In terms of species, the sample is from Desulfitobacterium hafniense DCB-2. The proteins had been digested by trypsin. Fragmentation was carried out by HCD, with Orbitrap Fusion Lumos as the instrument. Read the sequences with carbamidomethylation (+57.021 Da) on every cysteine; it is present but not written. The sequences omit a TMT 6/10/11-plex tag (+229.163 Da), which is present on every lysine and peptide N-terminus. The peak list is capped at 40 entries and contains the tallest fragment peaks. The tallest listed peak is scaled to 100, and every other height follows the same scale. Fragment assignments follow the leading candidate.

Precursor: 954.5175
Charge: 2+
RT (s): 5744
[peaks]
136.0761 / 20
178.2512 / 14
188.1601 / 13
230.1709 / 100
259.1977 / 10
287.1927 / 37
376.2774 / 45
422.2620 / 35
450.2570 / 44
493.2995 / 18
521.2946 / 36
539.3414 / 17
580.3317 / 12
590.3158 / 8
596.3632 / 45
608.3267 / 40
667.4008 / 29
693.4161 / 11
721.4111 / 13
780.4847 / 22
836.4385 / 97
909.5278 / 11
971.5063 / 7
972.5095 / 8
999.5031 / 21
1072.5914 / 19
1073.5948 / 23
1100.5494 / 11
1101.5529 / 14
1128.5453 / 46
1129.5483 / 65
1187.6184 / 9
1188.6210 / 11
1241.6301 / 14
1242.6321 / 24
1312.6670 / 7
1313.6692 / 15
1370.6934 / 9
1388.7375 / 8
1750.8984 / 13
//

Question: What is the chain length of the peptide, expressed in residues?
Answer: It contains 13 residues.

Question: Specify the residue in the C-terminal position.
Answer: Lysine [K].

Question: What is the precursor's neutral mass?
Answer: 1907.020 Da, calculated as (m/z − 1.00728) × 2.

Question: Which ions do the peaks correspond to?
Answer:
  230.1709 tag ion
  836.4385 b6
  1128.5453 b8
  376.2774 y1
  596.3632 y3
  450.2570 b2
  608.3267 b4
  287.1927 b1
  521.2946 b3
  422.2620 a2
  667.4008 y4
  1073.5948 y7 isotope
  780.4847 y5
  999.5031 b7
  136.0761 imm. Y
  1072.5914 y7
  493.2995 a3
  539.3414 y2
  1101.5529 a8 isotope
  1241.6301 b9
  721.4111 b5
  580.3317 a4
  693.4161 a5
  1100.5494 a8
  1188.6210 y8 isotope
  909.5278 y6
  259.1977 a1
  1187.6184 y8
  972.5095 a7 isotope
  590.3158 b4-H2O
  1312.6670 b10
  971.5063 a7

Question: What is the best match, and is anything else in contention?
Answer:
- GYASLDYELAGYK 0.99

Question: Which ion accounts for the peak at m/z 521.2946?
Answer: The peak at m/z 521.2946 is the ion b3, which here means the first 3 residues (GYA), charge 1+.

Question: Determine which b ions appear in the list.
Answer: b1, b2, b3, b4, b5, b6, b7, b8, b9 and b10.

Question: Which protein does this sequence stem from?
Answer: Elongation factor 4 (lepA, B8FUP2), residues 469 to 481.